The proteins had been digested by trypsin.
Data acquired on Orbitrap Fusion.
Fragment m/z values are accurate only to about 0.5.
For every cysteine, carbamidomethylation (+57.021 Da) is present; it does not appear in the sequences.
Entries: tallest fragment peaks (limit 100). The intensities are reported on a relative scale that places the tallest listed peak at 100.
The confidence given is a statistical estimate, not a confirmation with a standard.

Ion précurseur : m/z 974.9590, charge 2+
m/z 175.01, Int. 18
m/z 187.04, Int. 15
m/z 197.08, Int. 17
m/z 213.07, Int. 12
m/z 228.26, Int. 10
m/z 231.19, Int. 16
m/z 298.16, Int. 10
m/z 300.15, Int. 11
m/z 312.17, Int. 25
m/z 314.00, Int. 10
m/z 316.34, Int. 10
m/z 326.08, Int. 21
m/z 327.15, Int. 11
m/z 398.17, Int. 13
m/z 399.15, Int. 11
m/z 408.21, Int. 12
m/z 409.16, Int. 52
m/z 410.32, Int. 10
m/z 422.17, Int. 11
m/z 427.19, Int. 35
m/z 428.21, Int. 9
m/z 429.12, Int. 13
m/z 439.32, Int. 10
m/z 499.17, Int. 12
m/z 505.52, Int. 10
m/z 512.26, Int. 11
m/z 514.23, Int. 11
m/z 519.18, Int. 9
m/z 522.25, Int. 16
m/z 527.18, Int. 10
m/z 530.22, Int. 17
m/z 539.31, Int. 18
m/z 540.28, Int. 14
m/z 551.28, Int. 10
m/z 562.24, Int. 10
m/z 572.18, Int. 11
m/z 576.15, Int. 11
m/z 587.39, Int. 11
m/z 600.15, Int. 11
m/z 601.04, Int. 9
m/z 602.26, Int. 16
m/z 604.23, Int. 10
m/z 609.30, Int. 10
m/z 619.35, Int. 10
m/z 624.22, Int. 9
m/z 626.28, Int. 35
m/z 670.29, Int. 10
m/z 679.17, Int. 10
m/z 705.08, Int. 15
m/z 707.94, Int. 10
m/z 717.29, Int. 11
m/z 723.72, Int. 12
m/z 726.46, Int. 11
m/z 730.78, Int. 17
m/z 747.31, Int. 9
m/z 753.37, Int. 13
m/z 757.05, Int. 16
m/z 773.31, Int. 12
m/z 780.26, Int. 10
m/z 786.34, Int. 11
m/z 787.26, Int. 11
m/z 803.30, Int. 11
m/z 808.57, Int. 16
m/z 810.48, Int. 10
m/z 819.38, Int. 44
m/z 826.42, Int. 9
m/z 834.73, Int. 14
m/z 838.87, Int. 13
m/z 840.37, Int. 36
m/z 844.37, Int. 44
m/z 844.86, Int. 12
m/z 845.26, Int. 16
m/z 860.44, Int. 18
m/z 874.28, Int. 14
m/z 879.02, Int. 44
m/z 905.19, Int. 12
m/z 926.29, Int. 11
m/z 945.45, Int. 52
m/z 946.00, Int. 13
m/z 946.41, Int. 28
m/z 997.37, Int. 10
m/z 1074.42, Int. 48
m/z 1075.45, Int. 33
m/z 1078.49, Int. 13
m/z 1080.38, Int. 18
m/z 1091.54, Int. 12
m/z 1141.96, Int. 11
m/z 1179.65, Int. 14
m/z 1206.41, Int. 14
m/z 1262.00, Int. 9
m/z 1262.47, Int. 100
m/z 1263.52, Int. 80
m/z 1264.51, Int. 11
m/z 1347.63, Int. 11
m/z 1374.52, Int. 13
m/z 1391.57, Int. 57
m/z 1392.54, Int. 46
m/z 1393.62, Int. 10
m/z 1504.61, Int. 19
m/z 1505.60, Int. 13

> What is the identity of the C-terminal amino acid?
R = arginine.

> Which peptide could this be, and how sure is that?
ETLTLEGMETSMSNLHR
Confidence in the match: secure, 99%
Also possible: none found

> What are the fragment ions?
y1 175.01, b2-18 213.07, b2 231.19, y2 312.17, b3-18 326.08, y3-17 408.21, b4-18 427.19, b4-18 isotope 428.21, y4-17 522.25, a5 530.22, y4 539.31, y5-17 609.30, y5 626.28, y14^2 803.30, y7 844.37, y8 945.45, y9 1074.42, y9 isotope 1075.45, y11 1262.47, y11 isotope 1263.52, y12-17 1374.52, y12 1391.57, y12 isotope 1392.54, y13 1504.61, y13 isotope 1505.60

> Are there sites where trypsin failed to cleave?
No site was missed.

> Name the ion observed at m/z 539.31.
Assignment for m/z 539.31: y4, i.e. the last 4 residues (NLHR), charge 1+.

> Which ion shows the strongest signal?
The peak at m/z 1262.47 is y11: the last 11 residues (GMETSMSNLHR), charge 1+.

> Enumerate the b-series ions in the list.
b2.